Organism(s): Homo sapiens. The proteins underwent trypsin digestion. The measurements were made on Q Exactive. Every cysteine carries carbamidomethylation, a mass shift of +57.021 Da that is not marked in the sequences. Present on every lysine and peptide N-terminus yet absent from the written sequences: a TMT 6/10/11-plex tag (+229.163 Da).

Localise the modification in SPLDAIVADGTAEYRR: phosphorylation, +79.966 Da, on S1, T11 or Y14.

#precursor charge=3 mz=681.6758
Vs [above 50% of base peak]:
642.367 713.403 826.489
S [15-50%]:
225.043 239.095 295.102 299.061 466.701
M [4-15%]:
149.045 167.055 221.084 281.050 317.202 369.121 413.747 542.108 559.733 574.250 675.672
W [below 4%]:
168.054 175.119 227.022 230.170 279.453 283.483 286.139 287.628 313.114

y(3)²⁺ at 287.628 and y(3) at 574.250 will fit Y14 but will not fit T11. The site that agrees with b(4) at 642.367, b(5) at 713.403 and b(6) at 826.489 is Y14 and not S1. It sits on Y14: SPLDAIVADGTAEY(+79.97)RR.

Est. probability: 99%
Peak annotations: 175.12: y(1), 230.17: whole tag, 286.14: int VAD, 287.63: y(3)²⁺, 317.20: b(1), 466.70: y(7)²⁺, 559.73: y(9)²⁺, 574.25: y(3), 642.37: b(4), 675.67: precursor-H2O³⁺, 713.40: b(5), 826.49: b(6)